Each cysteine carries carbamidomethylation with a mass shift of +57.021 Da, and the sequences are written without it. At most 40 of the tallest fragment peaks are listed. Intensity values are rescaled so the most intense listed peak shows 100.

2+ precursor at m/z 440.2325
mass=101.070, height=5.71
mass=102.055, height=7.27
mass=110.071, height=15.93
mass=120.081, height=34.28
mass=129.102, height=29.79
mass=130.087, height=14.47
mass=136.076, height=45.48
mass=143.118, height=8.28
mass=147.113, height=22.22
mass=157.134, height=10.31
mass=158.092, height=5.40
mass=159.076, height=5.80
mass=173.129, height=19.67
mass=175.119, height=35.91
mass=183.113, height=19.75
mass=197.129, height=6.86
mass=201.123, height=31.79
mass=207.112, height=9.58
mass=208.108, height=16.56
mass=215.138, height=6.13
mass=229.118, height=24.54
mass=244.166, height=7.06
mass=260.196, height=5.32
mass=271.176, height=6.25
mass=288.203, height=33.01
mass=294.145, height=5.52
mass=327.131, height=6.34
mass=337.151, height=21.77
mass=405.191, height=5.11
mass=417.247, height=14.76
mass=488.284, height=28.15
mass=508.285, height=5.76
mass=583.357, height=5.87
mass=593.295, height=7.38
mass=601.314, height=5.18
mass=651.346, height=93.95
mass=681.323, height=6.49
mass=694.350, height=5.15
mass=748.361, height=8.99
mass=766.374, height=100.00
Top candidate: IDYAELR
Conf.: very strong
Molecular formula: C39H62N10O13
Precursor mass error: +0.8 ppm
Backbone bonds with an ion: 6 of 6
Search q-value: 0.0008
Protein: Adenosine deaminase (add, Q9KNI7)
Organism: Vibrio cholerae
Precursor neutral mass: 878.450 Da
Residues the ladder does not order: none
Peaks accounted for:
m/z 175.119: y1
m/z 288.203: y2
m/z 417.247: y3
m/z 488.284: y4
m/z 651.346: y5
m/z 766.374: y6
m/z 229.118: b2
m/z 158.092: y1-NH3
m/z 271.176: y2-NH3
m/z 748.361: y6-H2O
m/z 201.123: a2
m/z 102.055: imm(E)
m/z 136.076: imm(Y)

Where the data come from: Source species: Vibrio cholerae O1 biovar El Tor str. N16961. Cells lysed by French Press, membranes pelleted by ultracentrifugation, SDS-PAGE gel cut into 10 bands, in-gel trypsin digestion, nanoLC-MS/MS on Orbitrap Fusion Lumos, data-dependent acquisition. Recorded for this sample: strain: N16961; material: membrane fraction; fraction: gel band 10. Proteins were digested with trypsin. The mass spectrometer was Orbitrap Fusion Lumos.